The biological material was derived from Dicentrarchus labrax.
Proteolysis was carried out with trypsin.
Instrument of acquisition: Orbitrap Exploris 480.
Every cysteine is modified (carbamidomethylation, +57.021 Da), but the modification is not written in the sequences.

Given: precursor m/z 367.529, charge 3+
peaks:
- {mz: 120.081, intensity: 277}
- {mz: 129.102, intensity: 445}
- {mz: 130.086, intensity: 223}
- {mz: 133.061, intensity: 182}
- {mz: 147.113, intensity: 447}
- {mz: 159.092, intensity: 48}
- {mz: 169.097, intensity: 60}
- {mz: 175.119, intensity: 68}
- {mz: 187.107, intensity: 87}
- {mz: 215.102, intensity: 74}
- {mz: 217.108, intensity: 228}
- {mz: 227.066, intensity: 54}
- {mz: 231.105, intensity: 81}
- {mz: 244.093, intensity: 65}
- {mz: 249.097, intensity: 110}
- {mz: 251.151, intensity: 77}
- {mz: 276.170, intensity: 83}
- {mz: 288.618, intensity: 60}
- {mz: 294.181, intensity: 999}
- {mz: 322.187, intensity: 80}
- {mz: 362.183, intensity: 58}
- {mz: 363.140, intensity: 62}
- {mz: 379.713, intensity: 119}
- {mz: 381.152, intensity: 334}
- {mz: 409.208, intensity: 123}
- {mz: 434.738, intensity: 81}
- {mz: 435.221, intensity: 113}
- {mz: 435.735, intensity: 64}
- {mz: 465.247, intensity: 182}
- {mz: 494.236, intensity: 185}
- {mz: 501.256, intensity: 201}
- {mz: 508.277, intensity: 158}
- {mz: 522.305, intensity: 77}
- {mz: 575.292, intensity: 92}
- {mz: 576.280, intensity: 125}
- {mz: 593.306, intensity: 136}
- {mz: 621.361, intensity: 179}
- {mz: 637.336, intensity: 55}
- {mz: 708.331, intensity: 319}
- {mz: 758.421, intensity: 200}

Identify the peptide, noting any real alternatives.
VDQHLVDFK (confidence 99%)

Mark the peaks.
147.113: y1
294.181: y2
409.208: y3
508.277: y4
621.361: y5
758.421: y6
379.713: y6 2+
501.256: y8 2+
215.102: b2
593.306: b5
129.102: y1-H2O
130.086: y1-NH3
276.170: y2-H2O
434.738: y7-H2O 2+
575.292: b5-H2O
576.280: b5-NH3
187.107: a2
244.093: internal DQ
251.151: internal HL
381.152: internal DQH
465.247: internal HLVD
494.236: internal DQHL
120.081: imm F